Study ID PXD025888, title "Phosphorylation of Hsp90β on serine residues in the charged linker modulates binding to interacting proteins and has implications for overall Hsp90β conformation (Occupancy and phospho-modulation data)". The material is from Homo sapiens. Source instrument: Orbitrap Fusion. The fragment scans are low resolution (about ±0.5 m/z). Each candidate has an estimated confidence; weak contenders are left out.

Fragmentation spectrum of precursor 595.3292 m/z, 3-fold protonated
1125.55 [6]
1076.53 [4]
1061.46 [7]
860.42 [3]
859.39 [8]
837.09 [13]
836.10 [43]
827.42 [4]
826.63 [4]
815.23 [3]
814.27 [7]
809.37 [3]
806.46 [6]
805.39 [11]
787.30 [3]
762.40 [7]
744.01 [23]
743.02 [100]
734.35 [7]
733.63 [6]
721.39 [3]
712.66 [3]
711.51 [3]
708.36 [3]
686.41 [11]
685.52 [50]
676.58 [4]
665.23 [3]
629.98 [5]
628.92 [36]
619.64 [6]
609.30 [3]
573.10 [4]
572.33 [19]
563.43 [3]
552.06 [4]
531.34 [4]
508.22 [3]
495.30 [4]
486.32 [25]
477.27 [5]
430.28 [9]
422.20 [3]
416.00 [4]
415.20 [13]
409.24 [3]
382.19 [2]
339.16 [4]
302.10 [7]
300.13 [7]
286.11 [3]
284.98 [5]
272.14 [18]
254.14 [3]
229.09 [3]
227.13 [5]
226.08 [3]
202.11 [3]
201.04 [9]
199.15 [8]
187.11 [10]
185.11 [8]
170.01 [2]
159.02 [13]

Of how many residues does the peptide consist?
Its length is 15 residues.

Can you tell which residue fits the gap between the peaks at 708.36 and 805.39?
They sit 97.03 apart, and that matches proline (P) (residue mass 97.05).

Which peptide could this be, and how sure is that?
IWDILGDR[+10.0083]PSLVHSR[+10.0083]
Posterior probability: 0.99

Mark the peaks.
743.02 y13++ | 685.52 y12++ | 836.10 y14++ | 628.92 y11++ | 486.32 y8++ | 572.33 y10++ | 272.14 y2 | 415.20 b3 | 159.02 imm. W | 805.39 y7 | 185.11 y1 | 300.13 b2 | 1125.55 y10-H2O | 806.46 y7 M+1 | 1076.53 b9 | 416.00 b3 M+1 | 409.24 y3 | 508.22 y4 | 254.14 y2-H2O | 708.36 y6

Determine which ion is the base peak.
The ion at m/z 743.02 is y13++, corresponding to the last 13 residues (DILGDRPSLVHSR), charge 2+.